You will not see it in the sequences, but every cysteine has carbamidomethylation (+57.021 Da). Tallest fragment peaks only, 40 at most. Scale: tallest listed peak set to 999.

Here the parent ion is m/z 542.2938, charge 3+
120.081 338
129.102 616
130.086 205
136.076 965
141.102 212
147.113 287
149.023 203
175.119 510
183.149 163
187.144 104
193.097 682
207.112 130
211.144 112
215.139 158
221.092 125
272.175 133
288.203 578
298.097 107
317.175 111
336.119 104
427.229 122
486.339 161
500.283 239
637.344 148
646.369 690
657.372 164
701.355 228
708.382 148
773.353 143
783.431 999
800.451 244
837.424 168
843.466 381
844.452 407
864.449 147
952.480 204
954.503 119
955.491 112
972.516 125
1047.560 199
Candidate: KLSRPFENIEYTK
Confidence in the match: 60%
Other possibilities: none of these [40%]
Precursor neutral mass: 1623.860 Da
Fragment assignments:
- 120.081: imm(F)
- 129.102: y_1-H2O
- 130.086: y_1-NH3
- 136.076: imm(Y)
- 147.113: y_1
- 954.503: b_8-H2O
- 955.491: b_8-NH3
- 972.516: b_8

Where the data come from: Sample origin: Schistosoma mansoni. Sample conditions: material: male head; time: adult, 45 days after mouse infection; sex: male. enzyme=trypsin.